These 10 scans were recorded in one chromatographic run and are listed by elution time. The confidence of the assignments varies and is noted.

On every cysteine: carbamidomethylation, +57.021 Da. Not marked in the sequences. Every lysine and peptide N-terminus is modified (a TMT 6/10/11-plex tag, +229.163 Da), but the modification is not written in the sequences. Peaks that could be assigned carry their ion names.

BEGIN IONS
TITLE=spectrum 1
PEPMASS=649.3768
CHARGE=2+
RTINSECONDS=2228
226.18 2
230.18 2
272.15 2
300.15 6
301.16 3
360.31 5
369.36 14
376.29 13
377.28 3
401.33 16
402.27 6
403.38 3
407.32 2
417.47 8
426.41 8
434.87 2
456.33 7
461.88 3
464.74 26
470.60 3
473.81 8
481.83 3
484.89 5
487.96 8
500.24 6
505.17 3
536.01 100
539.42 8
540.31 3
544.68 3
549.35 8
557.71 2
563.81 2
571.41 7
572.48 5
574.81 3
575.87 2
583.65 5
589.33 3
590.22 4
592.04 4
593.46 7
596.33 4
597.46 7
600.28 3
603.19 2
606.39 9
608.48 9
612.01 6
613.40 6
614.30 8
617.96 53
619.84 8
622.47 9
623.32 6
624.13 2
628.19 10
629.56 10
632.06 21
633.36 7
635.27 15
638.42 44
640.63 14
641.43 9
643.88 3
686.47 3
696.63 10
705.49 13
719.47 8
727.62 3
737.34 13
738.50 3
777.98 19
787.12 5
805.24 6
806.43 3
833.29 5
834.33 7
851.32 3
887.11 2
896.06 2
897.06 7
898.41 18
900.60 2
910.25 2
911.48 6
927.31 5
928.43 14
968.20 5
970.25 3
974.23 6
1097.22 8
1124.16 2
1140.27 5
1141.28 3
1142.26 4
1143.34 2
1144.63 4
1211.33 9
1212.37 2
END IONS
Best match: no reliable match

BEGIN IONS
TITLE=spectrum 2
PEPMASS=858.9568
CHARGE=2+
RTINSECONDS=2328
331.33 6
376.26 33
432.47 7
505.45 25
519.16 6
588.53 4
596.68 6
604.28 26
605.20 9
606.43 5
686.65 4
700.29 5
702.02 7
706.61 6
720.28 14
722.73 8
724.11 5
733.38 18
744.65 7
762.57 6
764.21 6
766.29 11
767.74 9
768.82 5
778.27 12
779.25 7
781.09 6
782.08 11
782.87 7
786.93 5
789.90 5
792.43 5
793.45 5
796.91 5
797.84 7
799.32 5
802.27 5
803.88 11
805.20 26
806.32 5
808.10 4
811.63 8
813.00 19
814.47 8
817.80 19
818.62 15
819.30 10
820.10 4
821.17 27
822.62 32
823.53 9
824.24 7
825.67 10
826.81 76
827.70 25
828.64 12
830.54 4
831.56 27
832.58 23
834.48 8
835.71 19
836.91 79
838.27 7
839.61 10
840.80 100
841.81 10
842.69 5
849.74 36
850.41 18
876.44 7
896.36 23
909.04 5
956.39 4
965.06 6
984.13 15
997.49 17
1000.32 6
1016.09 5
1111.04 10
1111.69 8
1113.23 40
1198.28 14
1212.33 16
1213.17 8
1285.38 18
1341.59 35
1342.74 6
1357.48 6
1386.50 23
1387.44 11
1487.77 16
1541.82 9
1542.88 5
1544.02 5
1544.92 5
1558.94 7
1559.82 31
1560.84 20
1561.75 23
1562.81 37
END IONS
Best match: not identified

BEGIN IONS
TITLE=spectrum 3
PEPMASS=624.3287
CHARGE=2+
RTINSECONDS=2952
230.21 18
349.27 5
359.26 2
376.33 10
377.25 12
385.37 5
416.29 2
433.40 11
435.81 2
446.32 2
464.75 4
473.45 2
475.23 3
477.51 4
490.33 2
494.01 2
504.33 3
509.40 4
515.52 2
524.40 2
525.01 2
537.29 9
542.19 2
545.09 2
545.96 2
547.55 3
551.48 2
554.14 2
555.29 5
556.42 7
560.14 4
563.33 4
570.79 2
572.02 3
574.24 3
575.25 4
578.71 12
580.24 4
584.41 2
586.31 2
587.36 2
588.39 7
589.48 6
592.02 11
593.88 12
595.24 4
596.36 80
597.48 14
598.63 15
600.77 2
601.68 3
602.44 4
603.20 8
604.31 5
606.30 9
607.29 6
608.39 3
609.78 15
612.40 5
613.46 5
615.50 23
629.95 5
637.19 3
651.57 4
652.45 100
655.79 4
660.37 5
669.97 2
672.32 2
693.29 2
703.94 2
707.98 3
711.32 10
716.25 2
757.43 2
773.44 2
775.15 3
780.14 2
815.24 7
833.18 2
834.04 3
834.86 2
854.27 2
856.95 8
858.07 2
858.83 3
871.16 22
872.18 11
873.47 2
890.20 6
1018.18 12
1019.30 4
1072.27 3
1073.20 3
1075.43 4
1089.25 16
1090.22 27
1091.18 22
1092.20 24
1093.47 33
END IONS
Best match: unassigned

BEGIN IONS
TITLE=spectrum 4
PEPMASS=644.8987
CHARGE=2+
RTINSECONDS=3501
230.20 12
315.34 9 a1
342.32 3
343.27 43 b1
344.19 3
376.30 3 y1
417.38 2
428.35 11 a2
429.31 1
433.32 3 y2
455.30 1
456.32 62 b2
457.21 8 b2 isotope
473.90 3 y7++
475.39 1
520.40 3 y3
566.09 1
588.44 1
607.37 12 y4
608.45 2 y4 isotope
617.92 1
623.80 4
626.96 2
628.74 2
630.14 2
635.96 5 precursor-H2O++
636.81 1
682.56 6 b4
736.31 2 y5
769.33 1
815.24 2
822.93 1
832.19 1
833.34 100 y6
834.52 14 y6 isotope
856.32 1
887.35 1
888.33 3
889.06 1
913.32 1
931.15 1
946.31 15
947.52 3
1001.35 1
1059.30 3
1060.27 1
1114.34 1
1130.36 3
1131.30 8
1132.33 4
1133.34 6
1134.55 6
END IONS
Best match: LIPESSGK
ID confidence: 99%
Theoretical neutral mass: 1287.7804 Da
Matched intensity: 73%
Order not fixed by the main ion series: none

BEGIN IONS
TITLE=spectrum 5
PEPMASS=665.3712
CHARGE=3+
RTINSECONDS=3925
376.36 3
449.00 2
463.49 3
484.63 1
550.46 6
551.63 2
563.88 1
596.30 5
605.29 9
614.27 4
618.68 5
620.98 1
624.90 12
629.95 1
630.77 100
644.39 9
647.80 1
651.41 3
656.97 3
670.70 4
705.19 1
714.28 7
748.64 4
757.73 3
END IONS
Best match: unidentified

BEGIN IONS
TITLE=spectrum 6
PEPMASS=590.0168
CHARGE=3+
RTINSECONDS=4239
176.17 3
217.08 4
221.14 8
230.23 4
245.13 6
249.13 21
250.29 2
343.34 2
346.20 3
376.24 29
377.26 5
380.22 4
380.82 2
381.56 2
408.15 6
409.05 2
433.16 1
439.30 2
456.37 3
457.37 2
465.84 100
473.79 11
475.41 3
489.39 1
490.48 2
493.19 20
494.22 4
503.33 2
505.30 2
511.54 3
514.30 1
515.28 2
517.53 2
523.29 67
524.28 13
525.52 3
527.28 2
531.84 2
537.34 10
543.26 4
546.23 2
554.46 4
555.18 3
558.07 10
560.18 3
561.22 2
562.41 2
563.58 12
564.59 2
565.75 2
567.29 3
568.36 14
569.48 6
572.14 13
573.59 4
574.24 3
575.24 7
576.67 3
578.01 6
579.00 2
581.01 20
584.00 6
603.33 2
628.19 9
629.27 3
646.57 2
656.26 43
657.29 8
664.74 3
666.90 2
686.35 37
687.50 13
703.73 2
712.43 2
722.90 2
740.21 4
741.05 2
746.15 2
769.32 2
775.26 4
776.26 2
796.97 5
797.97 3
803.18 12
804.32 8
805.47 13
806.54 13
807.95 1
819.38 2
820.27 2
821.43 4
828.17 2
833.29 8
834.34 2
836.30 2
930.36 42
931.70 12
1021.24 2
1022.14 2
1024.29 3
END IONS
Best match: unidentified

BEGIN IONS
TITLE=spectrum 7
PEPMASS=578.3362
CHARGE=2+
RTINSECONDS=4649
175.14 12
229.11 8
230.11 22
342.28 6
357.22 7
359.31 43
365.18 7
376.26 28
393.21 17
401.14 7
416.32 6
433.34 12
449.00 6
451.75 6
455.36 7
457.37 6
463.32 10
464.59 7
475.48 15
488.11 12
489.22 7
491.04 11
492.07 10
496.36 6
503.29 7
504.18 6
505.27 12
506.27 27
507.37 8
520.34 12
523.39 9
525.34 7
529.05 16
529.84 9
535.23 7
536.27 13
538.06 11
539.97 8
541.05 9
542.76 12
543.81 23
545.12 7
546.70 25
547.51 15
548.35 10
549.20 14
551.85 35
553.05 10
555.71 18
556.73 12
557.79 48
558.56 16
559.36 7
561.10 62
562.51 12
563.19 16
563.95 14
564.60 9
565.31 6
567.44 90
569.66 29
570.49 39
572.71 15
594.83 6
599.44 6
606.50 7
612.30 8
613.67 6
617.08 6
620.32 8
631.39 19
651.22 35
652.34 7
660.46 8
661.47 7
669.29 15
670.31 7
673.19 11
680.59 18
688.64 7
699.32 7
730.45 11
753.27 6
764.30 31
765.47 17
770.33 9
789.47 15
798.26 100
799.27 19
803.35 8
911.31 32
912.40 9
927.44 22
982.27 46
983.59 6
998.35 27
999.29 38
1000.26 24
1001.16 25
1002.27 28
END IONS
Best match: no confident match

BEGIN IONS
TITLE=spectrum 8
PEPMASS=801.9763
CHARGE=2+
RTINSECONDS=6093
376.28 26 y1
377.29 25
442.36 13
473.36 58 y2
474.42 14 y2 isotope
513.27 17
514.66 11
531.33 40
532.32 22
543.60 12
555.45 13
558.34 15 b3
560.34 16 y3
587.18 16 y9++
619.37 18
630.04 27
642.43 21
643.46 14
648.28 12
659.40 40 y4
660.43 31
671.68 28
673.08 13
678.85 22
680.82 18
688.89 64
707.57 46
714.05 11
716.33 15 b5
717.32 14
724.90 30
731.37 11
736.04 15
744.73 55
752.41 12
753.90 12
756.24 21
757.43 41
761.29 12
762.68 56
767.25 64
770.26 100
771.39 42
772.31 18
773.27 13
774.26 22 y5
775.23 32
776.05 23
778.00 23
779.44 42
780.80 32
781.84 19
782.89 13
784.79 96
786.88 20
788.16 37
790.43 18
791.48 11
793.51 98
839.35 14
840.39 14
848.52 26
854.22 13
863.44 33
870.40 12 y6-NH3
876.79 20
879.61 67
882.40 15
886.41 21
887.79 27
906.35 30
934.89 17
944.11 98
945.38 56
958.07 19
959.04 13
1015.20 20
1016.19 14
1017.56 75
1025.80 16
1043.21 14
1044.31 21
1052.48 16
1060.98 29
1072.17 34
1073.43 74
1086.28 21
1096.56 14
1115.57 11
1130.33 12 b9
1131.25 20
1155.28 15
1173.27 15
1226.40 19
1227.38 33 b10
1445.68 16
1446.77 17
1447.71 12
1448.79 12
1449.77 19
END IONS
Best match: SLQSALDVSPK
ID confidence: 99%
Theoretical neutral mass: 1601.9394 Da
Matched intensity: 10%
Order not fixed by the main ion series: S1-L2, S4-A5

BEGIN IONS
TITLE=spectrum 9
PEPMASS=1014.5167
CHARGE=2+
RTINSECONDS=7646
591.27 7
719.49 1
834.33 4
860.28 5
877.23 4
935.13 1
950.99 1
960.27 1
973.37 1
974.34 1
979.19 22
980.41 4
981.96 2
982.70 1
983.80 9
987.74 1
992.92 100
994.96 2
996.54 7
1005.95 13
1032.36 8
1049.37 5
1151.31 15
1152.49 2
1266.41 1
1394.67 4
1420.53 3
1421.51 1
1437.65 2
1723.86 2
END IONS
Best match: unknown

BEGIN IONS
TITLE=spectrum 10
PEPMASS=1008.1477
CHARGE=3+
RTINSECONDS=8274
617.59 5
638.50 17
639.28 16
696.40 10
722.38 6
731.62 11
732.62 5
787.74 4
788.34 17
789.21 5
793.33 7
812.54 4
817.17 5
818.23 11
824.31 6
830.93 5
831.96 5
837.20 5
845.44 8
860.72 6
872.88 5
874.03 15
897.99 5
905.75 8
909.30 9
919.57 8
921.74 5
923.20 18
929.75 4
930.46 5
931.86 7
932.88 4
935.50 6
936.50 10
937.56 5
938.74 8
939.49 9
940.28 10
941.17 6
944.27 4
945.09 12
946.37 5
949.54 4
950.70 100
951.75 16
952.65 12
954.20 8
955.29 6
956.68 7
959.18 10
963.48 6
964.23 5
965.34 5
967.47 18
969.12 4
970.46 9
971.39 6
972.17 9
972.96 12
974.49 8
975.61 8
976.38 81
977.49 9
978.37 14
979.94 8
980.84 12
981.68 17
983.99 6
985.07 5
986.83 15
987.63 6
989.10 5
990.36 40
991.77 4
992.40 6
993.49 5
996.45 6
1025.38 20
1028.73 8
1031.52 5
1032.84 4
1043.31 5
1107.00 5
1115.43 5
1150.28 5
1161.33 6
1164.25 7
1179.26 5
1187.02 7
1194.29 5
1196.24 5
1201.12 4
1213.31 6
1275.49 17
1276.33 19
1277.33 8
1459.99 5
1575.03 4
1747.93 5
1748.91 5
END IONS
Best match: unknown

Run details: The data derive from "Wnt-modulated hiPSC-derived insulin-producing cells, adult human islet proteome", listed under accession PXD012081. Derived from Homo sapiens. Sample details: run type: fraction series; material: hiPSC-derived pancreatic endocrine cells and adult pancreatic islets (mixed in TMT pool); extract: basic pH reversed-phase peptide fraction. Enzyme: trypsin. Fragmentation: CID; instrument: Orbitrap Fusion. MS2 resolution: low (0.5 m/z tolerance).